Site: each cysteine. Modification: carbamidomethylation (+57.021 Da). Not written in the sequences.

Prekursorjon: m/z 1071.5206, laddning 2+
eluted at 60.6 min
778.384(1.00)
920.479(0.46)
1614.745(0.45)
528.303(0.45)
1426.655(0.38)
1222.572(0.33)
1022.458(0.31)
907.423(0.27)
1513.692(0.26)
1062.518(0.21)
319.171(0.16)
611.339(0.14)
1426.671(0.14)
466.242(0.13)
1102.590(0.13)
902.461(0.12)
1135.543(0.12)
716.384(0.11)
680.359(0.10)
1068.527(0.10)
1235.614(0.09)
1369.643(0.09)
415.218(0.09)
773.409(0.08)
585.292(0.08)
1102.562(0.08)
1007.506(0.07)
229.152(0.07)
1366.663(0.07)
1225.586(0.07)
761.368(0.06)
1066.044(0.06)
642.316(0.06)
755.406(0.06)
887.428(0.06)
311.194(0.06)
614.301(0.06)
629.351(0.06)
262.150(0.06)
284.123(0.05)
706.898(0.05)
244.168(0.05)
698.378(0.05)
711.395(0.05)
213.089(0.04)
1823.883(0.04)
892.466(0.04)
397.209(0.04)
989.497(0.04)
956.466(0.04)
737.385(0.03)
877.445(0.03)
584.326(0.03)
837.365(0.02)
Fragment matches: y2 = 262.150; y3 = 319.171; y4 = 466.242; y7 = 778.384; y8 = 907.423; y9 = 1022.458; y10 = 1135.543; y11 = 1222.572; y12 = 1369.643; y13 = 1426.655; y14 = 1513.692; y15 = 1614.745; y18++ = 956.466; b4 = 415.218; b5 = 528.303; b6 = 629.351; b7 = 716.384; b8 = 773.409; b9 = 920.479; b10 = 1007.506; b12 = 1235.614; b17 = 1823.883; y7-NH3 = 761.368; b2-H2O = 213.089; b3-H2O = 284.123; b4-H2O = 397.209; b6-H2O = 611.339; b7-H2O = 698.378; b8-H2O = 755.406; b9-H2O = 902.461; b10-H2O = 989.497; b11-H2O = 1102.590; parent-H2O++ = 1062.518
Interpretation: ETALLTSGFSLDEPNTFGSR (high)
Molecular formula: C93H144N24O34
Calculated monoisotopic mass: 2141.0277 Da
Share of listed intensity explained: 82%
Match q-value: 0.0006
Measured neutral mass: 2141.027 Da
Peptide ends: one end was not made by the enzyme
Stretches of unproven order: E1-T2, A3-L4, P14-T16, S19-R20

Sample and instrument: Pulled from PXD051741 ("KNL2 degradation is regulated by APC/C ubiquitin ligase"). The biological source of the sample is Arabidopsis thaliana. Sample details: extract: IgG bead affinity purification, in-gel tryptic digest. The protein sample was treated with trypsin for digestion. Instrument: maXis.